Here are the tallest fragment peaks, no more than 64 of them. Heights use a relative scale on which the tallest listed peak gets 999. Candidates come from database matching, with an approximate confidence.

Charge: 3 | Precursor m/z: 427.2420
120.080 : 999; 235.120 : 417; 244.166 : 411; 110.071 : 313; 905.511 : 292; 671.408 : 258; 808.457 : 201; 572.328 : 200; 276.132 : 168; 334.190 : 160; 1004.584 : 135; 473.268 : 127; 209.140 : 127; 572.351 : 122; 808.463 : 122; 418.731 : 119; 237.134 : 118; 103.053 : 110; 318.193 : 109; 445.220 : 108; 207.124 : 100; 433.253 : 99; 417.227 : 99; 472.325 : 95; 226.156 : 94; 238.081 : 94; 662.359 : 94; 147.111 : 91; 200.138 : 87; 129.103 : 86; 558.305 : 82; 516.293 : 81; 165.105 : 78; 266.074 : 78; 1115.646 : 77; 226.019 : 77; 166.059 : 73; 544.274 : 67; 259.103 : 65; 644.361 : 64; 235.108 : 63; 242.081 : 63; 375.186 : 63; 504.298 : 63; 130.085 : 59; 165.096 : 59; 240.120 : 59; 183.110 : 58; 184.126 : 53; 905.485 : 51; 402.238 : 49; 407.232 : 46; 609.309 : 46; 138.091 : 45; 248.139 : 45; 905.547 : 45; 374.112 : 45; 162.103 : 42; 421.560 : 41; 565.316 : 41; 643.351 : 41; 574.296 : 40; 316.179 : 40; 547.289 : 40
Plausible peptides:
#1 FQVPHVVASAPK (confident)
Modifications: none
Monoisotopic mass: 1278.7085 Da
Precursor error: -3.3 ppm
Share of listed intensity explained: 51%
Bonds covered: 9 of 11
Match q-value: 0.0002
Labelled peaks: imm(F) = 120.08, y2 = 244.17, imm(H) = 110.07, y9 = 905.51, y7 = 671.41, b2 = 276.13, y10 = 1004.58, y5 = 473.27, y6 = 572.35, y8 = 808.46, y5++ = 237.13, int VPHV = 433.25, y2-H2O = 226.16, y1 = 147.11, y1-H2O = 129.10, b11-H2O++ = 558.31, b2-NH3 = 259.10, y1-NH3 = 130.09, y4 = 402.24, b5 = 609.31, a2 = 248.14, prec-NH3+++ = 421.56

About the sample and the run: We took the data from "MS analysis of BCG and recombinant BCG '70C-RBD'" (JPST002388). Sample details: organism: Mycobacterium bovis BCG; medium: Sauton medium; extract: SDS-PAGE gel band, in-gel trypsin digest. Enzyme used for proteolysis: trypsin. MS instrument: TripleTOF 5600.